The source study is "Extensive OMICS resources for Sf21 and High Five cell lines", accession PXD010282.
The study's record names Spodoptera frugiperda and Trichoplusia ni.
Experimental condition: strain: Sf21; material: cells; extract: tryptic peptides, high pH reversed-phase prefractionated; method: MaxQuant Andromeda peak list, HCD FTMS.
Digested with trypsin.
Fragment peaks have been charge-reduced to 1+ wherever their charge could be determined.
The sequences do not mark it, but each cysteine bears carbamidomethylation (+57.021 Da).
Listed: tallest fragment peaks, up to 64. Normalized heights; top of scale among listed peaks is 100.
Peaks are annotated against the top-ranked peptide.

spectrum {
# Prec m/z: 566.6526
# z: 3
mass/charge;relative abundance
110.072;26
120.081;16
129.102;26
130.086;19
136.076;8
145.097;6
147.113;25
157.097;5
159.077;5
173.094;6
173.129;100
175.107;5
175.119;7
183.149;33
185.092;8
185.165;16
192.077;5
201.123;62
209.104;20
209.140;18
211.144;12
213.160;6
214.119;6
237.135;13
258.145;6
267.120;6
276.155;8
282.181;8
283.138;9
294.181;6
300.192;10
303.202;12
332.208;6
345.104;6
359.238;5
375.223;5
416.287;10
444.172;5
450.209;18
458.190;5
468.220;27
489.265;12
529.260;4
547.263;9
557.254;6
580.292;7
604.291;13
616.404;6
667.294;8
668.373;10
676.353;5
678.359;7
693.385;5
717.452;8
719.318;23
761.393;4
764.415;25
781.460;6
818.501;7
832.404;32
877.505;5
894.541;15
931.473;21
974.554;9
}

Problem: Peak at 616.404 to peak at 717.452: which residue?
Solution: A gap of 101.048 fits threonine (T), residue mass 101.048.

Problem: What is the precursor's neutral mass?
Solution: 1696.936 Da. Working: subtract the proton mass 1.00728 from the m/z, then multiply by 3.

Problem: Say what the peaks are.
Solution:
| m/z | ion |
|---|---|
| 468.220 | b5 |
| 129.102 | y1-H2O |
| 110.072 | H immonium |
| 147.113 | y1 |
| 209.104 | b2 |
| 130.086 | y1-NH3 |
| 450.209 | b5-H2O |
| 303.202 | y3 |
| 300.192 | y6-NH3²⁺ |
| 416.287 | y4 |
| 283.138 | b6²⁺ |
| 547.263 | b6-H2O |
| 717.452 | y7 |
| 678.359 | b7 |
| 818.501 | y8 |
| 616.404 | y6 |
| 761.393 | b8-H2O |

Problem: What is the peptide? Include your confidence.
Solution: AHSATPITTTTTVIGVK
Reliability: 0.99
Lower-ranked matches: none in contention

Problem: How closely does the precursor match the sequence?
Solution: The expected m/z is 566.6526, making the error 0.0 ppm.

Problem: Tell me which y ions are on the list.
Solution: y1, y3, y4, y6, y7 and y8.